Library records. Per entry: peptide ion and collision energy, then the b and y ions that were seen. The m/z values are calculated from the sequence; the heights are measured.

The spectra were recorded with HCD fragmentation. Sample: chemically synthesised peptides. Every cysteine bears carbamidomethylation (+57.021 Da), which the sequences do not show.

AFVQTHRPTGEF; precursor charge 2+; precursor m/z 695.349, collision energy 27
166.09 18 y1
219.11 73 b2
318.18 19 b3
536.76 30 y9 2+
548.29 21 b10 2+
550.25 68 y5
586.30 75 y10 2+
612.81 63 b11 2+
659.83 26 y11 2+
706.35 47 y6
840.45 50 b7
843.41 79 y7
944.46 100 y8
1072.52 57 y9
1171.59 40 y10

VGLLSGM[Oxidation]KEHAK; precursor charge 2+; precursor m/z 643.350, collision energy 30
147.11 20 y1
157.10 8 b2
218.15 29 y2
270.18 90 b3
355.21 20 y3
383.27 12 b4
452.22 22 y8 2+
508.76 39 y9 2+
534.78 11 b10 2+
565.31 23 y10 2+
570.30 27 b11 2+
593.82 59 y11 2+
816.40 43 y7
903.44 100 y8
931.49 11 b9
1016.52 26 y9

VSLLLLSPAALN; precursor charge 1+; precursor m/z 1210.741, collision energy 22
485.27 100 y5
526.36 11 b5
572.30 51 y6
639.44 14 b6
685.39 14 y7
726.48 34 b7
894.57 10 b9
965.60 40 b10
1078.69 51 b11

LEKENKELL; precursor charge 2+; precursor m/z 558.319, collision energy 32
132.10 35 y1
243.13 69 b2
245.19 47 y2
371.23 13 b3
371.71 26 b6 2+
374.23 3 y3
436.23 43 b7 2+
437.26 100 y7 2+
492.77 93 b8 2+
500.27 35 b4
501.78 46 y8 2+
502.32 8 y4
614.31 33 b5
616.37 23 y5
742.41 73 b6
745.41 37 y6
871.45 64 b7
873.50 87 y7
984.54 21 b8
1002.55 24 y8

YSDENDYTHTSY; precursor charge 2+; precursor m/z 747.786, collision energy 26
182.08 27 y1
251.10 73 b2
269.11 24 y2
366.13 33 b3
370.16 10 y3
495.17 21 b4
507.22 41 y4
563.21 7 b9 2+
608.27 42 y5
609.22 9 b5
613.73 14 b10 2+
622.74 5 y10 2+
657.25 21 b11 2+
666.25 10 y11 2+
724.24 16 b6
771.33 46 y6
886.36 45 y7
988.35 3 b8
1000.40 64 y8
1125.41 9 b9
1129.44 38 y9
1226.46 26 b10
1244.47 100 y10
1313.49 20 b11
1331.50 67 y11

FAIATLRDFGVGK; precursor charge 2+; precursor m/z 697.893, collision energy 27
147.11 25 y1
204.13 100 y2
219.11 54 b2
303.20 14 y3
332.20 30 b3
360.22 21 y4
403.23 12 b4
496.78 5 y9 2+
504.28 7 b5
507.29 72 y5
532.30 32 y10 2+
546.80 3 b10 2+
588.84 84 y11 2+
622.32 7 y6
624.36 38 y12 2+
773.47 6 b7
778.42 15 y7
888.49 65 b8
891.50 21 y8
992.55 46 y9
1035.56 17 b9
1063.59 67 y10
1092.58 23 b10
1176.67 27 y11
1191.65 77 b11
1247.71 2 y12
1248.67 28 b12

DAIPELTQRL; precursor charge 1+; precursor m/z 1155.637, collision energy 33
187.07 2 b2
288.20 6 y2
300.16 8 b3
397.21 3 b4
416.26 6 y3
517.31 9 y4
526.25 6 b5
630.39 33 y5
639.33 4 b6
740.38 3 b7
856.49 17 y7
969.57 3 y8
1024.54 11 b9
1040.61 100 y9

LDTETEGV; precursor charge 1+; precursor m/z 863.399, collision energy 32
118.09 12 y1
175.11 24 y2
229.12 88 b2
304.15 16 y3
330.17 100 b3
405.20 32 y4
459.21 46 b4
560.26 38 b5
635.29 8 y6
689.30 19 b6
746.32 11 b7

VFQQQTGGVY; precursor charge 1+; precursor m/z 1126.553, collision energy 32
182.08 7 y1
247.14 48 b2
281.15 7 y2
338.17 7 y3
375.20 100 b3
395.19 5 y4
496.24 12 y5
503.26 72 b4
624.30 17 y6
631.32 45 b5
732.37 16 b6
789.39 7 b7
846.41 31 b8
945.48 13 b9

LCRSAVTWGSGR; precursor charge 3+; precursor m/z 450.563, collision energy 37
175.12 16 y1
232.14 5 y2
259.13 2 b4 2+
274.12 3 b2
294.65 2 b5 2+
319.17 11 y3
376.19 100 y4
430.22 8 b3
516.26 1 b9 2+
517.26 11 b4
538.78 1 y10 2+
562.27 48 y5
588.29 37 b5
618.80 5 y11 2+
663.32 22 y6
687.36 18 b6
762.39 2 y7
788.41 7 b7

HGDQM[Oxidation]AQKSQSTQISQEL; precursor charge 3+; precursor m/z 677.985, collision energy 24
132.10 35 y1
195.09 3 b2
261.14 26 y2
293.11 6 b5 2+
310.11 6 b3
389.20 13 y3
438.17 6 b4
476.24 19 y4
564.25 13 b10 2+
585.21 6 b5
589.32 6 y5
607.76 10 b11 2+
624.83 26 y11 2+
656.25 13 b6
658.29 19 b12 2+
722.32 100 b13 2+
778.86 84 b14 2+
784.30 35 b7
822.38 39 b15 2+
886.41 61 b16 2+
912.40 6 b8
950.93 35 b17 2+
1127.49 3 b10

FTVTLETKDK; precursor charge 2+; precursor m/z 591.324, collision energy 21
147.11 14 y1
249.12 62 b2
262.14 15 y2
348.19 3 b3
449.24 17 b4
467.27 74 y8 2+
491.28 19 y4
517.79 36 y9 2+
562.32 5 b5
620.33 35 y5
691.37 3 b6
733.41 37 y6
834.46 97 y7
933.53 100 y8
1034.57 10 y9
1035.54 16 b9

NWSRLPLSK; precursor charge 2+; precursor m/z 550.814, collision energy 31
147.11 40 y1
234.14 83 y2
301.13 18 b2
329.18 7 b5 2+
347.23 4 y3
377.70 5 b6 2+
444.28 29 y4
493.79 33 y8 2+
544.26 17 b4
657.35 36 b5
713.47 8 y6
800.50 86 y7
867.48 100 b7
954.52 43 b8
986.58 6 y8

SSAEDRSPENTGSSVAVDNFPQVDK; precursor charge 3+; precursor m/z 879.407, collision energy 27
147.11 8 y1
175.07 4 b2
246.11 3 b3
262.14 27 y2
361.21 12 y3
375.15 3 b4
489.27 3 y4
490.18 2 b5
531.27 2 y9 2+
537.23 4 b10 2+
566.79 3 y10 2+
586.32 84 y5
587.75 19 b11 2+
616.26 16 b12 2+
646.28 10 b6
659.78 14 b13 2+
703.29 15 b14 2+
733.31 9 b7
733.39 12 y6
752.83 13 b15 2+
788.35 24 b16 2+
837.88 7 b17 2+
847.43 26 y7
895.40 4 b18 2+
952.42 4 b19 2+
959.41 17 b9
962.46 75 y8
1025.95 18 b20 2+
1061.53 64 y9
1073.45 18 b10
1131.54 2 y21 2+
1132.56 100 y10
1138.51 2 b22 2+
1174.50 10 b11
1188.04 2 b23 2+
1196.06 2 y22 2+
1231.58 16 y23 2+
1245.55 1 b24 2+
1405.58 9 b14
1462.72 4 y14
1504.65 9 b15
1575.69 4 b16